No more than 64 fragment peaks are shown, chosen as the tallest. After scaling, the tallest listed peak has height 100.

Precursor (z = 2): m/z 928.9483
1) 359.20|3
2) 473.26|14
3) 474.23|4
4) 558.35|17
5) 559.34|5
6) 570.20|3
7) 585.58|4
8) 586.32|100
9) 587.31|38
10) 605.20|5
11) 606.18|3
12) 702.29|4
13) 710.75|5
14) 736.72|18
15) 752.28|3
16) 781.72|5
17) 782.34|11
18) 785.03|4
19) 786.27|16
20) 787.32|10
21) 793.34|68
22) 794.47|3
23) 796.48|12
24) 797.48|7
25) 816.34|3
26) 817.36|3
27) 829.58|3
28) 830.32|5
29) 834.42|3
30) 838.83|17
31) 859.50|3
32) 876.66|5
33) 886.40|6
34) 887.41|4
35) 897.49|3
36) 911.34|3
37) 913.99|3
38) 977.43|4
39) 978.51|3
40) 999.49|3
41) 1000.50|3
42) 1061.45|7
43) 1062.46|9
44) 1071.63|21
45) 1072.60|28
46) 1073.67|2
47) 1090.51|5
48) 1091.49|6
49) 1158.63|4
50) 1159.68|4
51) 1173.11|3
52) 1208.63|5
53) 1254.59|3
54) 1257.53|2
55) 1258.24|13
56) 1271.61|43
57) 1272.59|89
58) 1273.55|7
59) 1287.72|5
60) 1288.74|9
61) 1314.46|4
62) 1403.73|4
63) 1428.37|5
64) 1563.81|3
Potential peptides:
  [TMT6plex]-ENIPLQFSEDC[Carbamidomethyl]LY | 0.99
Chemical formula: C80[13C]4H126N17[15N]O27S
Precursor error: -2.4 ppm
Intensity explained: 43%
Cleavages seen: 7 of 12
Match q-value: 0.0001
Measured neutral mass: 1855.882 Da
Ion assignments: 359.20: b1, 473.26: b2, 474.23: b2 13C, 558.35: a3, 570.20: y4, 586.32: b3, 587.31: b3 13C, 786.27: y6, 787.32: y6 13C, 796.48: b5, 797.48: b5 13C, 1061.45: y8, 1071.63: b7, 1158.63: b8, 1254.59: y10-NH3, 1271.61: y10, 1287.72: b9

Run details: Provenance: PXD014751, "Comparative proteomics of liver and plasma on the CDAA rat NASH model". Organism of origin: Rattus norvegicus. Experimental condition: strain: Han Wistar (RjHan:WI); time: 12 weeks on diet; diet: CDAA and CSAA animals mixed in one TMT plex. Proteins were subjected to digestion with trypsin. The peptide ions were fragmented by CID; the mass spectrometer was Orbitrap Fusion Lumos. Expect fragment mass errors of up to 0.5 m/z.